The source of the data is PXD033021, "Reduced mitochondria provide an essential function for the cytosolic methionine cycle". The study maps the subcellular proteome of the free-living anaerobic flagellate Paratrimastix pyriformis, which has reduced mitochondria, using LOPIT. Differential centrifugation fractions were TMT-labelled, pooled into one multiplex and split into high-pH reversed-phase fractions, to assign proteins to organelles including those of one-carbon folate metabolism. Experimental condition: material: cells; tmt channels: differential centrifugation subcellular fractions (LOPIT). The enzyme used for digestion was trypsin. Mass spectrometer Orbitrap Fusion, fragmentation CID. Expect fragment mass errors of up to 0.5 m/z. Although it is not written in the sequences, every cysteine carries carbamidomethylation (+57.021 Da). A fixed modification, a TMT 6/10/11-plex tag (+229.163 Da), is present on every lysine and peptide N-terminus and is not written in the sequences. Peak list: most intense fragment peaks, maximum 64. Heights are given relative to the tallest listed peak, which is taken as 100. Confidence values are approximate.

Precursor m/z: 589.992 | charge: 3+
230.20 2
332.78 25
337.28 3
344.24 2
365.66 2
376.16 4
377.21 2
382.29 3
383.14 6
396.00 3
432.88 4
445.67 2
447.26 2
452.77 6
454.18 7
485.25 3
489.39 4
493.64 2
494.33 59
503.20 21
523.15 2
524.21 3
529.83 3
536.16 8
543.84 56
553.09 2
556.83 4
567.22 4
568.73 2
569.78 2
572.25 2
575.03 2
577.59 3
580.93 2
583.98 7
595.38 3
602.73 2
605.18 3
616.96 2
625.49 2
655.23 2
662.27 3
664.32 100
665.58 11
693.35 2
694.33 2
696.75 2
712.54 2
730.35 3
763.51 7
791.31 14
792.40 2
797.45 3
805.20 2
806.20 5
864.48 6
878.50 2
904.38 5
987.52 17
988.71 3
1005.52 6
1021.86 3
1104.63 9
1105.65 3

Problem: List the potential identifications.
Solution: DPYGELTVPLAAHR 0.99

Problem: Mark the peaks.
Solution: y6++ 332.78 | y7++ 382.29 | y3 383.14 | y8++ 432.88 | y4 454.18 | y9++ 489.39 | b7-H2O++ 494.33 | b7++ 503.20 | b8-H2O++ 543.84 | y5 567.22 | b3 605.18 | b4 662.27 | y6 664.32 | b11++ 693.35 | y13++ 712.54 | y7 763.51 | b5 791.31 | b5 isotope 792.40 | b13++ 797.45 | y8 864.48 | b6 904.38 | b7-H2O 987.52 | b7-H2O isotope 988.71 | b7 1005.52 | b8 1104.63 | b8 isotope 1105.65

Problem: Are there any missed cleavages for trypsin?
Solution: There are none.

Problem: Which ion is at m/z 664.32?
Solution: m/z 664.32: y6, the last 6 residues (PLAAHR), charge 1+.

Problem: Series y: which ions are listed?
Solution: y3, y4, y5, y6, y7, y8, y9 and y13.

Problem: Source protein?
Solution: ISWI chromatin-remodeling complex ATPase CHR17 (PAPYR_5612, A0ABQ8UHC0), residues 1113 to 1126.